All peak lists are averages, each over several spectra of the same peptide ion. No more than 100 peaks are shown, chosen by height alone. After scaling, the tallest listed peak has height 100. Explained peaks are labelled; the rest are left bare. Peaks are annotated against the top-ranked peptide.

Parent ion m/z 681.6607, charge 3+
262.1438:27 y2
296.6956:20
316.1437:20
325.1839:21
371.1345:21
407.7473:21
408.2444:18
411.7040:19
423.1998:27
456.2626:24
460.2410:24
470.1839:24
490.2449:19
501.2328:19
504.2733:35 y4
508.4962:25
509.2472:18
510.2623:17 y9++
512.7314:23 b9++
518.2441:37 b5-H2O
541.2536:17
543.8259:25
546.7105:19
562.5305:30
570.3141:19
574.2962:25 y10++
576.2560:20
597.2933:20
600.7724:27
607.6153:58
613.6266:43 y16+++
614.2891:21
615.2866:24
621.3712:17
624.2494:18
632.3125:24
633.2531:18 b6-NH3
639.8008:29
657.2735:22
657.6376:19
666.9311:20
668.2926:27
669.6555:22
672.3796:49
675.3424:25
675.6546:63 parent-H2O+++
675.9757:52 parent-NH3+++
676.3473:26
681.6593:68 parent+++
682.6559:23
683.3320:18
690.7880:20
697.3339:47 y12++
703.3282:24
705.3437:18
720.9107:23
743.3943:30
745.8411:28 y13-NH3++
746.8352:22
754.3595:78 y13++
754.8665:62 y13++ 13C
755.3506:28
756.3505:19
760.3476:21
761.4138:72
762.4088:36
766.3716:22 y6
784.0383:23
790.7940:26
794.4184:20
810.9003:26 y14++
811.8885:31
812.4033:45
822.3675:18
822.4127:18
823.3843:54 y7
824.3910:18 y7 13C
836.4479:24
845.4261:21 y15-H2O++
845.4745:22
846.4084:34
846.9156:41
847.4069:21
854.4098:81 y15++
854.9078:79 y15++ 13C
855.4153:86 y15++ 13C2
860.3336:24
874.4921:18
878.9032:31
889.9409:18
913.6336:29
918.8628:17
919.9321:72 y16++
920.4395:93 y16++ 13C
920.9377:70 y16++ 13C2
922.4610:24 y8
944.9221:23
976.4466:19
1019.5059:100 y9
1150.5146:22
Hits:
* GFMSLNMDKPVGDFELSR [near certain]
Calculated mass: 2041.9601 Da
Order not shown by the fragments: G1-F2, M7-D8, D13-F14, E15-L16, S17-R18

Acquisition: Organism: Zea mays. Ion dissociation was performed by CID.